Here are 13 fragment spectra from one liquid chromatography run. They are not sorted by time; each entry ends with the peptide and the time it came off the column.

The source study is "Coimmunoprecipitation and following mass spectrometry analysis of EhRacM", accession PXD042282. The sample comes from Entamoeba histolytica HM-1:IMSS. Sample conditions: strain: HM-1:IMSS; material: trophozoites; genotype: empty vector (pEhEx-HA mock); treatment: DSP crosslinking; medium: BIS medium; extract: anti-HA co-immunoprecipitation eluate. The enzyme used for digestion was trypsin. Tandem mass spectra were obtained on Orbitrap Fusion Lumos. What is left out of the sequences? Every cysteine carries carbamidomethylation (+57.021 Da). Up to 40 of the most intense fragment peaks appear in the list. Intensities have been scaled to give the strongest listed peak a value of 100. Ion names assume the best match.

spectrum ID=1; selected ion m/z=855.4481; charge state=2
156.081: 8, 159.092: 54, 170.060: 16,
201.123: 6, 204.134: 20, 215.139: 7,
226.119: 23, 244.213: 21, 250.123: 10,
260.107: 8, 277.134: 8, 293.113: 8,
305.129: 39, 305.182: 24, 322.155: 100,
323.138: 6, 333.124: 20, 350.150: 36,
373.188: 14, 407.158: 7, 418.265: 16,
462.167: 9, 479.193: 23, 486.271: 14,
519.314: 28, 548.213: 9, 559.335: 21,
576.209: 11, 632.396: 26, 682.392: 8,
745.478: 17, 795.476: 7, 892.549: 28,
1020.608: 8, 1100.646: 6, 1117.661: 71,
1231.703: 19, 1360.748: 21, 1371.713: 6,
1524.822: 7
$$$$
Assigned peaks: 204.13 = y2, 305.18 = y3, 418.27 = y4, 519.31 = y5, 632.40 = y6, 745.48 = y7, 892.55 = y8, 1020.61 = y9, 1117.66 = y10, 559.34 = y10 2+, 1231.70 = y11, 1360.75 = y12, 350.15 = b2, 479.19 = b3, 576.21 = b4-NH3, 322.16 = a2, 215.14 = internal LT, 226.12 = internal PQ, 293.11 = internal YE, 373.19 = internal PQF, 407.16 = internal YEN, 486.27 = internal PQFL, 159.09 = imm W
Proposed sequence: WYENPQFLLTLTGK (99%)
RT: 82.8 min

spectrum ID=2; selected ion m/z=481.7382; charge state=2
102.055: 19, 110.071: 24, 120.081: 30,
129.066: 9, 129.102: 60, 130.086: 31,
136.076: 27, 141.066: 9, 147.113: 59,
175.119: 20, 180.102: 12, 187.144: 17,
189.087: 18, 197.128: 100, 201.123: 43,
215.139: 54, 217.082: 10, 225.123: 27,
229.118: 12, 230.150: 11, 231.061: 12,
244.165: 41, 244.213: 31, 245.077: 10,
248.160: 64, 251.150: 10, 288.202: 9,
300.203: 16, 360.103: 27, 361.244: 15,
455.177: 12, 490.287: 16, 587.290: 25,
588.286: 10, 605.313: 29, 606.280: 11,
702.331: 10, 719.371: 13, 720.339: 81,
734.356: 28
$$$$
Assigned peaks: 147.11 = y1, 248.16 = y2, 361.24 = y3, 490.29 = y4, 605.31 = y5, 720.34 = y6, 129.10 = y1-H2O, 130.09 = y1-NH3, 230.15 = y2-H2O, 588.29 = y5-NH3, 702.33 = y6-H2O, 225.12 = b2-H2O, 455.18 = b4-H2O, 102.06 = a1, 215.14 = a2, 201.12 = internal LD-CO, 217.08 = internal DE-CO, 229.12 = internal LD, 231.06 = internal DD, 245.08 = internal DE, 360.10 = internal DDE
Proposed sequence: ELDDEITK (99%)
RT: 36.8 min

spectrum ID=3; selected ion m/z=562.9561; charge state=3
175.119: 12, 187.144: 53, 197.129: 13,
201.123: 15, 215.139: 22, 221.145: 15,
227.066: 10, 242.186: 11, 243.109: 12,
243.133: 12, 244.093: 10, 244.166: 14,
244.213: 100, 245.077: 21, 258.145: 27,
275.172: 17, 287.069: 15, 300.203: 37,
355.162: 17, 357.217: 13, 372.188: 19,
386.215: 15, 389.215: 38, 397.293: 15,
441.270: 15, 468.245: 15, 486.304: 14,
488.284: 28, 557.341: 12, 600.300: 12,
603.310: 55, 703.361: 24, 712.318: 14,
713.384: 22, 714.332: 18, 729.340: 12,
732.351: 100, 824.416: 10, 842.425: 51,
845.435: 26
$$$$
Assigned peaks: 275.17 = y2, 389.22 = y3, 488.28 = y4, 603.31 = y5, 732.35 = y6, 845.44 = y7, 242.19 = b2, 357.22 = b3, 713.38 = b6, 842.43 = b7, 258.15 = y2-NH3, 372.19 = y3-NH3, 824.42 = b7-H2O, 215.14 = internal EI-CO, 227.07 = internal DE-H2O, 243.11 = internal NQ, 243.13 = internal EI, 244.09 = internal QD, 245.08 = internal DE
Proposed sequence: IKDLQDEIEDVNQK (99%)
RT: 53.5 min

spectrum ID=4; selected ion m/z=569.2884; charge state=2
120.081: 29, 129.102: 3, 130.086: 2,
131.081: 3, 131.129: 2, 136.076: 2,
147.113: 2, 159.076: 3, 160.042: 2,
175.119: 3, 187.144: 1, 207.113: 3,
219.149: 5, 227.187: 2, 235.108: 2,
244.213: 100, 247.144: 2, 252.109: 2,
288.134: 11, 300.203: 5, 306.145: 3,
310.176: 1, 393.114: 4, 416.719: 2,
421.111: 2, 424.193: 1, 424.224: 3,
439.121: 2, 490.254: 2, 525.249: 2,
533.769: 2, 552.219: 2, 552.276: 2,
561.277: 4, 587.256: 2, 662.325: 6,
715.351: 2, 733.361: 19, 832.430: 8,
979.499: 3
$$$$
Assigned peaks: 147.11 = y1, 310.18 = y2, 561.28 = y4, 662.33 = y5, 733.36 = y6, 832.43 = y7, 416.72 = y7 2+, 979.50 = y8, 490.25 = y8 2+, 533.77 = y9 2+, 159.08 = b2, 306.15 = b3, 129.10 = y1-H2O, 130.09 = y1-NH3, 715.35 = y6-H2O, 288.13 = b3-H2O, 131.08 = a2, 207.11 = internal SF-CO, 219.15 = internal FV-CO, 235.11 = internal SF, 247.14 = internal FV, 252.11 = internal HN, 424.19 = internal ATHN, 120.08 = imm F, 136.08 = imm Y
Proposed sequence: ASFVATHNYK (99%)
RT: 31.1 min

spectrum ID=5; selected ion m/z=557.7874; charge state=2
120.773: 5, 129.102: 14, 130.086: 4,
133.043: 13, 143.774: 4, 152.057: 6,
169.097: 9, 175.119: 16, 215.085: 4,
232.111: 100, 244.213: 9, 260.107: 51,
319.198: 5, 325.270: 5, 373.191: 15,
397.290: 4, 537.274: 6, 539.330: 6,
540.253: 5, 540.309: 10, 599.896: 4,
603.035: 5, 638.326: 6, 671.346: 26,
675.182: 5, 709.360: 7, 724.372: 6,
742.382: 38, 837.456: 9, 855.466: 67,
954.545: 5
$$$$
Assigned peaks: 319.20 = y3, 671.35 = y7, 742.38 = y8, 855.47 = y9, 954.55 = y10, 260.11 = b2, 373.19 = b3, 129.10 = y1-H2O, 130.09 = y1-NH3, 724.37 = y8-H2O, 837.46 = y9-H2O, 133.04 = a1, 232.11 = a2
Proposed sequence: CVLAASGHTAK (99%)
RT: 23.0 min

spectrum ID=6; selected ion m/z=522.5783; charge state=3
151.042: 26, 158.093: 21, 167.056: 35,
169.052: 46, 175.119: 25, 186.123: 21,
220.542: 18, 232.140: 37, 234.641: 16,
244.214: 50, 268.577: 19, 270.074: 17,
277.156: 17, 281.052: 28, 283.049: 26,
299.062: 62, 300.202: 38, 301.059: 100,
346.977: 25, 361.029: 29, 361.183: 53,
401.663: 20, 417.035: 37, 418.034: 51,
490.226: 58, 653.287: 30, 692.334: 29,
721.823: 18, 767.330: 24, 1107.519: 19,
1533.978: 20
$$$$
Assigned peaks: 175.12 = y1, 232.14 = y2, 361.18 = y3, 490.23 = y4, 653.29 = y5, 767.33 = y6, 158.09 = y1-NH3
Proposed sequence: IGKEENQNYEEGR (99%)
RT: 23.9 min

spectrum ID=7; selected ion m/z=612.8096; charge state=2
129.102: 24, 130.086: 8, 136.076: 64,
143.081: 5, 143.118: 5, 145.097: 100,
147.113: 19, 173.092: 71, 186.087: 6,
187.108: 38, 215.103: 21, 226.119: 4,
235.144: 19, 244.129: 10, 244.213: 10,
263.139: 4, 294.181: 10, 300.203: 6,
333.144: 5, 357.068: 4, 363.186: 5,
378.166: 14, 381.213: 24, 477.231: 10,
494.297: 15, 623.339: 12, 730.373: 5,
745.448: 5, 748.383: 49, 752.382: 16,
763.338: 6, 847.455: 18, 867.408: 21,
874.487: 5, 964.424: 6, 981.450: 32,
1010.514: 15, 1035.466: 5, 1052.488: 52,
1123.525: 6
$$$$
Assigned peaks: 147.11 = y1, 363.19 = y3, 847.46 = y8, 1010.51 = y9, 215.10 = b2, 378.17 = b3, 477.23 = b4, 748.38 = b7, 129.10 = y1-H2O, 130.09 = y1-NH3, 244.13 = y2-H2O, 730.37 = b7-H2O, 187.11 = a2, 136.08 = imm Y
Proposed sequence: DVYVGTINTDK (99%)
RT: 45.2 min

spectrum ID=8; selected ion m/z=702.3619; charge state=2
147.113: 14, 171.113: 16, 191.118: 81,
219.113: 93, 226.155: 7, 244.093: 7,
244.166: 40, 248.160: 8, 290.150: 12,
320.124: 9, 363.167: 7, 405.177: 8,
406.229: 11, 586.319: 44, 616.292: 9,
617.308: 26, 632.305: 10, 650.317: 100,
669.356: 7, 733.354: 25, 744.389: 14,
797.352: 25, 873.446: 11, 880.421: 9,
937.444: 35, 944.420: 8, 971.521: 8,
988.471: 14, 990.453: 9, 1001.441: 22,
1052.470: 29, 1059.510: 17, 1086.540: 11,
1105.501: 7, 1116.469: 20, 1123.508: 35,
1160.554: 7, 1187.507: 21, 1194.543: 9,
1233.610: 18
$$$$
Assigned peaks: 147.11 = y1, 244.17 = y2, 616.29 = y5, 744.39 = y6, 971.52 = y8, 1086.54 = y9, 1233.61 = y10, 617.31 = y10 2+, 171.11 = b2, 1160.55 = b10, 226.16 = y2-H2O
Proposed sequence: AVFDNLKNEEPK (99%)
Apparently also in the isolation window: FAADGFM(ox)PM(ox)GTTK, 2+, precursor 703.31. Ions: 219.11 = b2, 248.16 = y2, 290.15 = b3, 405.18 = b4, 406.23 = y4, 650.32 = y6, 797.35 = y7, 944.42 = y8, 1001.44 = y9, 1116.47 = y10, 1187.51 = y11
RT: 46.8 min

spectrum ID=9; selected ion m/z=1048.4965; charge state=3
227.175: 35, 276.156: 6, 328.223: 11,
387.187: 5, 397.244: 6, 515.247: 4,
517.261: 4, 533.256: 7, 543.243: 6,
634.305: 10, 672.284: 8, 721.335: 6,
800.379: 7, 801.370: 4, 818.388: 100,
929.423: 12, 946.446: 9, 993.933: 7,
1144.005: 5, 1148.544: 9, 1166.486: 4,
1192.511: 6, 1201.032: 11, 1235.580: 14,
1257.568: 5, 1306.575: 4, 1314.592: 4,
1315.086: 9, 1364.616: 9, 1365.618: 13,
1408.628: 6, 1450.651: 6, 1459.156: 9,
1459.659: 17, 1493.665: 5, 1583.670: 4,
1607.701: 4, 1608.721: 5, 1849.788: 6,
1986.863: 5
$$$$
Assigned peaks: 276.16 = y2, 533.26 = y4, 634.31 = y5, 721.34 = y6, 818.39 = y7, 946.45 = y8, 1148.54 = y10, 1235.58 = y11, 1364.62 = y12, 1493.67 = y13, 1607.70 = y14, 1849.79 = y16, 1986.86 = y17, 993.93 = y17 2+, 1144.01 = y20 2+, 1201.03 = y21 2+, 1257.57 = y22 2+, 1314.59 = y23 2+, 1408.63 = y25 2+, 1459.16 = y26 2+, 227.18 = b2, 328.22 = b3, 387.19 = y3-H2O, 515.25 = y4-H2O, 800.38 = y7-H2O, 801.37 = y7-NH3, 929.42 = y8-NH3, 1192.51 = y21-NH3 2+, 1450.65 = y26-NH3 2+, 397.24 = b4-H2O, 543.24 = internal PSTQE, 672.28 = internal PSTQEE, 1315.09 = y23 2+ iso1, 1365.62 = y12 iso1, 1459.66 = y26 2+ iso1
Proposed sequence: LLTSTNLNSNVHNQNEESTTQPSTQEEK (99%)
RT: 41.0 min

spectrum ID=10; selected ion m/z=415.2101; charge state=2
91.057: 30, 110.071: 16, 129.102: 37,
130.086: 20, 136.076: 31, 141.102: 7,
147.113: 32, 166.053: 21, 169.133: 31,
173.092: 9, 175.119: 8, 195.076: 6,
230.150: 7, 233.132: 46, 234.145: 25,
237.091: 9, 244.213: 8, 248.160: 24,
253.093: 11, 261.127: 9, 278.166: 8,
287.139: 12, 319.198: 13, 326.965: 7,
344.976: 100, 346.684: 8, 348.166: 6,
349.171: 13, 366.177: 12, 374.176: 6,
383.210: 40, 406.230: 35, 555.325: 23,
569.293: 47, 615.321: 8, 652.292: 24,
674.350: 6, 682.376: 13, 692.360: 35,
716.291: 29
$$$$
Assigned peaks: 147.11 = y1, 248.16 = y2, 319.20 = y3, 406.23 = y4, 569.29 = y5, 682.38 = y6, 261.13 = b2, 129.10 = y1-H2O, 130.09 = y1-NH3, 230.15 = y2-H2O, 233.13 = a2, 383.21 = parent-CH4SO 2+, 136.08 = imm Y
Proposed sequence: M(ox)LYSATK (99%)
RT: 24.7 min

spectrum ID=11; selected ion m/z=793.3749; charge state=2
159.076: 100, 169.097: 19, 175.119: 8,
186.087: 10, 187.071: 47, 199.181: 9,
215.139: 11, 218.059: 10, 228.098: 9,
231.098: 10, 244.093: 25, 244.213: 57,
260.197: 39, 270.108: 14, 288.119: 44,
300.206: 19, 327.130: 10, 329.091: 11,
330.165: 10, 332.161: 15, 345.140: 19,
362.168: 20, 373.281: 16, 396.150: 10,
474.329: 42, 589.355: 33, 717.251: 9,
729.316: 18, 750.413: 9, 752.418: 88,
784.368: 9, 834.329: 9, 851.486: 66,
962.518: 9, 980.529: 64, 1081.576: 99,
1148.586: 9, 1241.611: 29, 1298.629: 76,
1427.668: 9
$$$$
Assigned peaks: 260.20 = y2, 373.28 = y3, 474.33 = y4, 589.36 = y5, 752.42 = y6, 851.49 = y7, 980.53 = y8, 1081.58 = y9, 1241.61 = y10, 1298.63 = y11, 1427.67 = y12, 159.08 = b2, 288.12 = b3, 345.14 = b4, 834.33 = b8, 962.52 = y8-H2O, 270.11 = b3-H2O, 327.13 = b4-H2O, 717.25 = b7-H2O, 784.37 = parent-H2O 2+, 187.07 = internal GE, 215.14 = internal TL, 218.06 = internal GC, 231.10 = internal TE, 244.09 = internal GEG, 330.17 = internal TEV
Proposed sequence: TGEGCTEVYDTLLK (99%)
RT: 62.8 min

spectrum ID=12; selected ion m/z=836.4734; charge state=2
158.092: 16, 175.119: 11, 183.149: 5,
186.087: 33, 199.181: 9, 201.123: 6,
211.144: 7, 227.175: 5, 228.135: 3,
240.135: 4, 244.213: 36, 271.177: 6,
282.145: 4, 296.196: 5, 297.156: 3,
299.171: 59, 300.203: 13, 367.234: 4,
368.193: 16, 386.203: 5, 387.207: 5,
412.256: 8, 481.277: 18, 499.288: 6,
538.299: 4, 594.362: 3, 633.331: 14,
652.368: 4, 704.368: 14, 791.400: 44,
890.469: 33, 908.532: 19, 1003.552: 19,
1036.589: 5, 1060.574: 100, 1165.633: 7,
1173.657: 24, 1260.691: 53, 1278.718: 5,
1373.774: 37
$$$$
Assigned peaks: 175.12 = y1, 633.33 = y6, 704.37 = y7, 791.40 = y8, 890.47 = y9, 1003.55 = y10, 1060.57 = y11, 1173.66 = y12, 1260.69 = y13, 1373.77 = y14, 186.09 = b2, 299.17 = b3, 412.26 = b4, 499.29 = b5, 282.15 = b3-NH3, 481.28 = b5-H2O, 594.36 = b6-H2O, 652.37 = b7-NH3, 158.09 = a2, 271.18 = a3, 199.18 = internal IL-CO, 201.12 = internal LS, 227.18 = internal IL
Proposed sequence: NAILSIGLVSAGTQATR (99%)
Apparently also in the isolation window: LAPLIEQPAPLLQNR, 2+, precursor 836.99. Ions: 908.53 = y8, 1036.59 = y9, 1165.63 = y10, 1278.72 = y11
RT: 70.3 min

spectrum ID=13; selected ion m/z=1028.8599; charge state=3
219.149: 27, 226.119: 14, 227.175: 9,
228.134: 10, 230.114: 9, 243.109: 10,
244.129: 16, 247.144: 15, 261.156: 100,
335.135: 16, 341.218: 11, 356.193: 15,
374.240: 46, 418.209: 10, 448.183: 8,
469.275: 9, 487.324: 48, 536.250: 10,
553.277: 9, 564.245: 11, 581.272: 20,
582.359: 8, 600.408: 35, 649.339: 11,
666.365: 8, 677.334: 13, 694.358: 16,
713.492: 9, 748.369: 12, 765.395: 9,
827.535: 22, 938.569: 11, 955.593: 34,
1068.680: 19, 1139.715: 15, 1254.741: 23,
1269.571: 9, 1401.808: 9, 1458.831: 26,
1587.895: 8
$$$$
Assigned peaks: 261.16 = y2, 374.24 = y3, 487.32 = y4, 600.41 = y5, 713.49 = y6, 827.54 = y7, 955.59 = y8, 1068.68 = y9, 1139.72 = y10, 1254.74 = y11, 1401.81 = y12, 1458.83 = y13, 247.14 = b2, 418.21 = b4, 581.27 = b5, 694.36 = b6, 765.40 = b7, 1269.57 = b12, 244.13 = y2-NH3, 938.57 = y8-NH3, 564.25 = b5-NH3, 677.33 = b6-NH3, 748.37 = b7-NH3, 219.15 = a2, 553.28 = a5, 666.37 = a6, 227.18 = internal IL, 228.13 = internal NI, 230.11 = internal TQ, 243.11 = internal QN, 335.14 = internal GNY, 341.22 = internal NIL, 356.19 = internal IQN, 448.18 = internal QGFD, 469.28 = internal IQNI
Proposed sequence: FVGNYIASSSNETQQGFDAIQNILLINK (99%)
RT: 87.8 min